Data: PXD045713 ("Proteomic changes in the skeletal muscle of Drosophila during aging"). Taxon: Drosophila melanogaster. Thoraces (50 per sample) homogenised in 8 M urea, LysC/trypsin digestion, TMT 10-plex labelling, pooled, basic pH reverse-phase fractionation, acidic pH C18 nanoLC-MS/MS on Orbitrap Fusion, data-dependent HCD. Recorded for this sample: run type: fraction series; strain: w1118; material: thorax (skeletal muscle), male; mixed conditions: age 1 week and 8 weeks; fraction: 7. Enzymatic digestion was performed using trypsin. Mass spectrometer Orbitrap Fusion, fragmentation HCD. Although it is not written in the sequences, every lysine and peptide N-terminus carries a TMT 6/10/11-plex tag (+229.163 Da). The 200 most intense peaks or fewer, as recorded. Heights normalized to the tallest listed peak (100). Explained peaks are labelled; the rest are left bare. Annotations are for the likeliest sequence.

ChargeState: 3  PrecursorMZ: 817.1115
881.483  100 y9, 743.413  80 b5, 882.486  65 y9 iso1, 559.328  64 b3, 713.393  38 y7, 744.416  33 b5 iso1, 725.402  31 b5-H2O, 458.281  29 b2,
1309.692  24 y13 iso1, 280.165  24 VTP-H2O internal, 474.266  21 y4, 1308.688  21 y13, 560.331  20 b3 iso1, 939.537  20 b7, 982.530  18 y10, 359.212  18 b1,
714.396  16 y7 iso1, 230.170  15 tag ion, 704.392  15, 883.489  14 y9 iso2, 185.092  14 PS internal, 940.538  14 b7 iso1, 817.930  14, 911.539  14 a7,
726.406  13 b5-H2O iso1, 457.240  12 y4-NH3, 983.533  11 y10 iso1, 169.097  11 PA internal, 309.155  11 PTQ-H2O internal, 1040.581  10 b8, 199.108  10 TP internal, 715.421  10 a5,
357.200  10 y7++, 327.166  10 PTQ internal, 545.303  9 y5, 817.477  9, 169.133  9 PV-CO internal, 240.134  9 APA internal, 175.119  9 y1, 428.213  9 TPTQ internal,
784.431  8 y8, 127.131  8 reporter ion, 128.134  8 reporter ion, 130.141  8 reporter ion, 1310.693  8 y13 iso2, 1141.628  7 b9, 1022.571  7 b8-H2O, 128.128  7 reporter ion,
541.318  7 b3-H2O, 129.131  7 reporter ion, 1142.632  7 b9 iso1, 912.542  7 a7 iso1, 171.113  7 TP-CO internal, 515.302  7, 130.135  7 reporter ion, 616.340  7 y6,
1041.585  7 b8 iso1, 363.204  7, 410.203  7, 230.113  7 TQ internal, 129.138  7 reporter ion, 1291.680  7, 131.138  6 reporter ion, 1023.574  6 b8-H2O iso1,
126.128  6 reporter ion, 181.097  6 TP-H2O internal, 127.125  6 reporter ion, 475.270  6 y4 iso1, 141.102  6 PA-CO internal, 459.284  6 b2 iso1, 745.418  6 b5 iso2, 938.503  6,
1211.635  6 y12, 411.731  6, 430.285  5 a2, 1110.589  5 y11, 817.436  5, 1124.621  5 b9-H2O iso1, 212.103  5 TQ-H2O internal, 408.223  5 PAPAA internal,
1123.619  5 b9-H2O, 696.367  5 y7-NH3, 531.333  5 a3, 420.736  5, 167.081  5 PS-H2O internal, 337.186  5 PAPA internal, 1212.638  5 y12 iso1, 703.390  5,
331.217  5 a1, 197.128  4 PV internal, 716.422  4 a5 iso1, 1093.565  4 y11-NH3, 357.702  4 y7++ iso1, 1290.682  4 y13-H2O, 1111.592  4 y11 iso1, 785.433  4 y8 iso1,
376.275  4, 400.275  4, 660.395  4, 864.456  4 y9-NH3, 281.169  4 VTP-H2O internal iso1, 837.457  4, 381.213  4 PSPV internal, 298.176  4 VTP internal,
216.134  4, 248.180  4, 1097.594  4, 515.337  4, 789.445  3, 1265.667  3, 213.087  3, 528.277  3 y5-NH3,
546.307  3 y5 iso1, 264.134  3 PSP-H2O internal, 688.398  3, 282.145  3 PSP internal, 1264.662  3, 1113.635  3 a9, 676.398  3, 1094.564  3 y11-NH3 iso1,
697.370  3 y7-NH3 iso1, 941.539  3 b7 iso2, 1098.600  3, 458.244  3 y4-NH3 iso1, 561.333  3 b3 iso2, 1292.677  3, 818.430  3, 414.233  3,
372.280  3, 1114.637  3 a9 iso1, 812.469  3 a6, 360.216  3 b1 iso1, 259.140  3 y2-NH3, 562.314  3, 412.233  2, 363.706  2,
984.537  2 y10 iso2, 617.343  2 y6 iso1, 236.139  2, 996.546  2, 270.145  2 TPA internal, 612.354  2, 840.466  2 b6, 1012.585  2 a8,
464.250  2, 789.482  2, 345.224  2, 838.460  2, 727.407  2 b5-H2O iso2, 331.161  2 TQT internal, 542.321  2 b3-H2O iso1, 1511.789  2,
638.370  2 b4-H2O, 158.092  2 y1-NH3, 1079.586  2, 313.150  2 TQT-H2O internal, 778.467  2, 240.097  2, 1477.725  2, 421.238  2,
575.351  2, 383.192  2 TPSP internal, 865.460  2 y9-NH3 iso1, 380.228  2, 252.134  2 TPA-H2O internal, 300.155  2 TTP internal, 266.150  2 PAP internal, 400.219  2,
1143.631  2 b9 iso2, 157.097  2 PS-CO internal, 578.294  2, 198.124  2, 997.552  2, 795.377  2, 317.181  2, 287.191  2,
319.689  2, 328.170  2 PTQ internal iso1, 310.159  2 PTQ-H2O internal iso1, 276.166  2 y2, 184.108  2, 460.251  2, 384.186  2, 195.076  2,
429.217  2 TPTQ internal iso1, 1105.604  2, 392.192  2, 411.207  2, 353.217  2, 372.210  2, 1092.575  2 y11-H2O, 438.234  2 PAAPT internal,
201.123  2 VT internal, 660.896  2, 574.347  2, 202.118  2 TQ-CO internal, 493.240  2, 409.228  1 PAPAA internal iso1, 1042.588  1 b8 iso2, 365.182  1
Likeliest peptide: EVTPSPVTTPTQTPAPAAPTTR (almost certain)
Chemical formula: C104[13C]4H178N27[15N]O36 | Mass error: +2.6 ppm | Matched intensity: 84% | Cleavages seen: 19 of 21 | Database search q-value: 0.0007 | Source protein: PDZ and LIM domain protein Zasp (Zasp52, A1ZA47) | Position in protein: 760-781 | Neutral mass: 2448.313 Da